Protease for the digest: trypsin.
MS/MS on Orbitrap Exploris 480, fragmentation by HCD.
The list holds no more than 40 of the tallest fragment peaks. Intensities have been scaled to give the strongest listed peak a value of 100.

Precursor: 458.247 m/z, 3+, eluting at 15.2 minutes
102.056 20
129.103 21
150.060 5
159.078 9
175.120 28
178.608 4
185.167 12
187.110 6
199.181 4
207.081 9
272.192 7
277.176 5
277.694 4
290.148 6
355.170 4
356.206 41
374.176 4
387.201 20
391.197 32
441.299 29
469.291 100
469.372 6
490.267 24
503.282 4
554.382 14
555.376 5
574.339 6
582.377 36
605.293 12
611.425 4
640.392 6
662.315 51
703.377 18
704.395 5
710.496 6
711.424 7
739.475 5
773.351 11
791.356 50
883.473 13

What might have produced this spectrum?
{"RAQLIEGDVTDR": "99%"}

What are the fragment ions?
175.120 (y1), 290.148 (y2), 391.197 (y3), 490.267 (y4), 605.293 (y5), 662.315 (y6), 791.356 (y7), 356.206 (b3), 178.608 (b3++), 469.291 (b4), 582.377 (b5), 711.424 (b6), 883.473 (b8), 374.176 (y3-NH3), 773.351 (y7-H2O), 441.299 (a4), 554.382 (a5), 102.056 (immonium E)

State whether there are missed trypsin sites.
1 found, after R1.

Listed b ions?
b3, b4, b5, b6 and b8.